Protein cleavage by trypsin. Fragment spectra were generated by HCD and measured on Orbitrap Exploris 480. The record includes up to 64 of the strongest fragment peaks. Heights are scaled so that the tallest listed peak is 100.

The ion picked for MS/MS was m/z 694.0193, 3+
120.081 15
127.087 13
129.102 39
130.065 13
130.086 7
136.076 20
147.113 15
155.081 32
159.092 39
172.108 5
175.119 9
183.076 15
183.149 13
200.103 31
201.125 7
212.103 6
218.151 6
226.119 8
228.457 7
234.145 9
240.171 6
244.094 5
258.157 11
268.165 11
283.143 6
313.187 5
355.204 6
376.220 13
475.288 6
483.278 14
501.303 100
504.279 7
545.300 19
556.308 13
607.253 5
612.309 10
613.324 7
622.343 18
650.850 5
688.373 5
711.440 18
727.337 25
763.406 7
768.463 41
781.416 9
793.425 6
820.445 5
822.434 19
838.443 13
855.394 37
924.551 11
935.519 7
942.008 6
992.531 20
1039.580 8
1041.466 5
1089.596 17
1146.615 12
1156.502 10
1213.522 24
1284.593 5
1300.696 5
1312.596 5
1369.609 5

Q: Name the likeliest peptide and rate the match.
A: {"RTPQEDQWDGVGPIPGLSK": 0.99}

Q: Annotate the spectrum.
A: 147.113: y(1), 234.145: y(2), 501.303: y(5), 711.440: y(7), 768.463: y(8), 924.551: y(10), 1039.580: y(11), 258.157: b(2), 355.204: b(3), 612.309: b(5), 727.337: b(6), 855.394: b(7), 1041.466: b(8), 1156.502: b(9), 1213.522: b(10), 1312.596: b(11), 1369.609: b(12), 129.102: y(1)-H2O, 130.086: y(1)-NH3, 376.220: y(8)-NH3 2+, 1284.593: a(11), 127.087: internal GP-CO, 155.081: internal GP, 201.125: internal LS, 226.119: internal PQ, 244.094: internal DQ, 268.165: internal GPI, 159.092: immonium W
Likely co-fragmented peptide: AQLKDPQGPGPGLEAFVSAAK, charge 3, m/z 694.37; its peaks: 200.103: b(2), 218.151: y(2), 313.187: b(3), 475.288: y(5), 556.308: b(5), 781.416: b(7), 822.434: y(8), 838.443: b(8), 935.519: y(9), 1089.596: y(11), 1146.615: y(12), 1300.696: y(14)